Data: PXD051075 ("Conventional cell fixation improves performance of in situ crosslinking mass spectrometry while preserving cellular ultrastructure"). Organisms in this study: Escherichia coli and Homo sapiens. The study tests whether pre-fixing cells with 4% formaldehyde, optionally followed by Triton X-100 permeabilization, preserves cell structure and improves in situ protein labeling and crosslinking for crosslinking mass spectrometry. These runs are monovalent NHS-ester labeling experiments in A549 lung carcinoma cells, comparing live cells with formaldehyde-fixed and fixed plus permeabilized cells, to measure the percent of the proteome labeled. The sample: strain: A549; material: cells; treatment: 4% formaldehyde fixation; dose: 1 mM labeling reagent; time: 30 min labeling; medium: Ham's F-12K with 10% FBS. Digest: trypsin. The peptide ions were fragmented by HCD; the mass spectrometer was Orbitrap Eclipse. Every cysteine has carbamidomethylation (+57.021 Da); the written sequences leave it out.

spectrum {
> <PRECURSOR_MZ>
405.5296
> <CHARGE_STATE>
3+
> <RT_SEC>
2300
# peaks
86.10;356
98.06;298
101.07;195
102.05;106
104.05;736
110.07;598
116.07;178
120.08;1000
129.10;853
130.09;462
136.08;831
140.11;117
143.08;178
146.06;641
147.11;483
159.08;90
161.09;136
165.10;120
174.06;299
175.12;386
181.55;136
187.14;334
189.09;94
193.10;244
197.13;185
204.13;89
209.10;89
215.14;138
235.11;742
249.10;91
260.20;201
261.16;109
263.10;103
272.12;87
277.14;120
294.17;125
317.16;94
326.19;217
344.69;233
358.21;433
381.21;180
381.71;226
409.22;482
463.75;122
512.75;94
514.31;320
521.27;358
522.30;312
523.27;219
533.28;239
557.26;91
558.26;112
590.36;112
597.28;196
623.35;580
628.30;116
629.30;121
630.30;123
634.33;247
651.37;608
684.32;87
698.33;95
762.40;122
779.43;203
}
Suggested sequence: [+42.0106]-MDFQHRPGGK
Confidence in the match: confident, 99%
Intensity explained: 53% | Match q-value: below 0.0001 | From protein: Splicing factor 3A subunit 2 (SF3A2, Q15428) | Neutral mass: 1213.567 Da | Stretches of unproven order: none
Peak labels: 101.07: imm. Q, 104.05: imm. M, 110.07: imm. H, 120.08: imm. F, 129.10: y1-H2O, 130.09: y1-NH3, 146.06: a1, 147.11: y1, 174.06: b1, 204.13: y2, 235.11: int(DF-CO), 261.16: y3, 263.10: int(DF), 294.17: int(HR), 326.19: y6^2, 358.21: y4, 381.71: y7-NH3^2, 463.75: y8^2, 512.75: y9-NH3^2, 514.31: y5, 521.27: y9^2, 651.37: y6, 762.40: y7-NH3, 779.43: y7